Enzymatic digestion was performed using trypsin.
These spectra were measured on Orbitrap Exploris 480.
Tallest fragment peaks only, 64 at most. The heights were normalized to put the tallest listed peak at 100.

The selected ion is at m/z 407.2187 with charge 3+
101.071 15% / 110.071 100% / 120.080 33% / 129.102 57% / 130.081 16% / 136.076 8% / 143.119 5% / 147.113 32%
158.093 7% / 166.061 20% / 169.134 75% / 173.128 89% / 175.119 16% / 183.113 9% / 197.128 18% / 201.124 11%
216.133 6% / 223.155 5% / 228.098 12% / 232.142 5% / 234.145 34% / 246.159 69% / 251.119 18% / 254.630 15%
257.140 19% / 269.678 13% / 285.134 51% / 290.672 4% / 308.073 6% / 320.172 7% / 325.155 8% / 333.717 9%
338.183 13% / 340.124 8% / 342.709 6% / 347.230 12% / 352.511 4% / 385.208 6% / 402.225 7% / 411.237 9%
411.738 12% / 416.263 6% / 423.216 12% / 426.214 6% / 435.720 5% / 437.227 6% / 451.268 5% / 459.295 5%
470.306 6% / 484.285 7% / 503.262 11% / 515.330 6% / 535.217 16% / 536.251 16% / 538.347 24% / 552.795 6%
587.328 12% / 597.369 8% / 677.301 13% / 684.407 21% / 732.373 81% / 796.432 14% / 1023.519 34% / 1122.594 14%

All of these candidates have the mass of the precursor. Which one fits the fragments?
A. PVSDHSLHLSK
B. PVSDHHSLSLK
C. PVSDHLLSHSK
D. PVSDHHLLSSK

A: PVSDHSLHLSK. Totals of matched b and y ions: 12 for A, 9 for B, 9 for C and 9 for D.

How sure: 99%
Matched peaks:
110.071: H immonium
129.102: y1-H2O
147.113: y1
169.134: a2
197.128: b2
216.133: y2-H2O
234.145: y2
290.672: y5-NH3++
320.172: internal-HSL-H2O
338.183: internal-HSL
340.124: internal-SDH
342.709: y6++
347.230: y3
402.225: y7-H2O++
411.237: y7++
451.268: internal-SLHL
484.285: y4
503.262: y9-H2O++
536.251: b5
552.795: y10-H2O++
597.369: y5
684.407: y6
1023.519: y9
1122.594: y10